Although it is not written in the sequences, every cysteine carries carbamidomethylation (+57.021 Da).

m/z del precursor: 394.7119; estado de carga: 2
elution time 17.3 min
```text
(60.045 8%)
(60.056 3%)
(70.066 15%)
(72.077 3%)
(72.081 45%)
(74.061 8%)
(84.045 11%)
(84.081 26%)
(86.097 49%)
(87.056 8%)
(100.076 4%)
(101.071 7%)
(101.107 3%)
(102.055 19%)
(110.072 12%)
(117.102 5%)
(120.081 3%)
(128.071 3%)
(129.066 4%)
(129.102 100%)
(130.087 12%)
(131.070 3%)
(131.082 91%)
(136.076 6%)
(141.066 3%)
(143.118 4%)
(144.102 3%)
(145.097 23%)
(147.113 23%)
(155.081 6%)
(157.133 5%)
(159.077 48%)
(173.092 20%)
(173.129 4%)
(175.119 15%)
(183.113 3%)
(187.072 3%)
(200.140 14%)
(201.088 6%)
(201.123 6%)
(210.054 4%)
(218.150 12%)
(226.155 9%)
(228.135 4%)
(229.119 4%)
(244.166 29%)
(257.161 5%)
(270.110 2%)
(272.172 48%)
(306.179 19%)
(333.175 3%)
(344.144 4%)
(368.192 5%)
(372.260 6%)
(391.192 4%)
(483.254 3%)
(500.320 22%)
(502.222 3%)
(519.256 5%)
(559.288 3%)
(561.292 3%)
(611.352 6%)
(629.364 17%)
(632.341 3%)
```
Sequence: VQDLDAK, probability 0.55
Observed mass: 787.409 Da
Fragment annotation:
72.08	Imm-V
84.05	Imm-Q-NH3
84.08	Imm-K-NH3
86.10	Imm-L/I
101.07	Imm-Q
101.11	Imm-K
129.10	y1-H2O
130.09	y1-NH3
147.11	y1
200.14	a2
201.12	y2-NH3
218.15	y2
228.14	b2
333.18	y3
561.29	y5

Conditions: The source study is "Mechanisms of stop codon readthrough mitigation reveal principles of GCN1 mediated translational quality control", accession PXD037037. The study's record names Caenorhabditis elegans and Homo sapiens. Digestion was done with trypsin. MS instrument: Q Exactive HF | fragmentation: HCD.